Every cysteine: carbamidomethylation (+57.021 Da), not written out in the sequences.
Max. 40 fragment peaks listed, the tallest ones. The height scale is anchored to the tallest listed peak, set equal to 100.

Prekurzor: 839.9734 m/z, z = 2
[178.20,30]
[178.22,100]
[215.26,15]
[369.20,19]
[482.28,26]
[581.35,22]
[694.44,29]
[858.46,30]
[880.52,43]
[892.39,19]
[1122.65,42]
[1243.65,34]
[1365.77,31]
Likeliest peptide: NSLK(+114.04)ELWLVIHGR
Estimated probability: 0.99
Modifications: a diglycine remnant of ubiquitin on K4; Chemical formula: C76H123N23O20; Error: +0.5 ppm; Protein match: Cytochrome b5 type B (CYB5B, O43169); Species: Homo sapiens
Annotated peaks: 369.20 is y3 +HGR, 482.28 is y4 +I, 581.35 is y5 +V, 694.44 is y6 +L, 880.52 is y7 +W, 1122.65 is y9 +EL

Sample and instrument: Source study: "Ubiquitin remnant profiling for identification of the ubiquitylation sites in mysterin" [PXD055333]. The sample material stems from Homo sapiens. The sample: strain: HEK293T; material: cells; genotype: mysterin wild type overexpression; extract: K-ε-GG ubiquitin remnant peptide enrichment. For digestion, trypsin was used. Instrument: Orbitrap Fusion Lumos; fragmentation: HCD.